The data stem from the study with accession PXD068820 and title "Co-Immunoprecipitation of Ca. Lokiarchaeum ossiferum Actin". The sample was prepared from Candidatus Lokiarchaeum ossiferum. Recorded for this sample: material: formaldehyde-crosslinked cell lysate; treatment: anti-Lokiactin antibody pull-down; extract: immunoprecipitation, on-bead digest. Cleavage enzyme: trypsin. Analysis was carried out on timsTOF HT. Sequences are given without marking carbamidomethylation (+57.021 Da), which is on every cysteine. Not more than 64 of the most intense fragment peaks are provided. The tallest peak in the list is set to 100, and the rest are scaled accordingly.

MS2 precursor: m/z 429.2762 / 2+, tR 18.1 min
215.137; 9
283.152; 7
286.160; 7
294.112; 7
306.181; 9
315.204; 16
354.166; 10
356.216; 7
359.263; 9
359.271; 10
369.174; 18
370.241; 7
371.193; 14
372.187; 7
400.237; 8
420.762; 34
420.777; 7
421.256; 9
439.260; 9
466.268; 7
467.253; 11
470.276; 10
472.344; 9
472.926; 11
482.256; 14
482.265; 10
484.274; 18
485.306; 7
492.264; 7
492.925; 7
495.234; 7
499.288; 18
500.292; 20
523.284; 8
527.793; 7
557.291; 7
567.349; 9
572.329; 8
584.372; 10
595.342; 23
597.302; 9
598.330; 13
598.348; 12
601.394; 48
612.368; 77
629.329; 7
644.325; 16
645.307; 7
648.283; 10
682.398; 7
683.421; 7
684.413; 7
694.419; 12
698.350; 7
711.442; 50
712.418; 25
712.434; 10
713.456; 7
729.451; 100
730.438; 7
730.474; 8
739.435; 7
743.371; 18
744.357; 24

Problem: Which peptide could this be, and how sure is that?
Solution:
  KQEIIVK (confidence 98%)

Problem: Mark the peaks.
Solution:
y3	359.263
y4	472.344
y5	601.394
y6	729.451
b4	499.288
b5	612.368
b6	711.442
y5-NH3	584.372
y6-NH3	712.418
b3-NH3	369.174
b4-NH3	482.265
b5-NH3	595.342
b6-NH3	694.419
parent-NH3(2+)	420.762
internal EII	356.216
internal QEI	371.193
internal QEII	484.274

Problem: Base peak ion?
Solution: Assignment for m/z 729.451: y6, i.e. the last 6 residues (QEIIVK), charge 1+.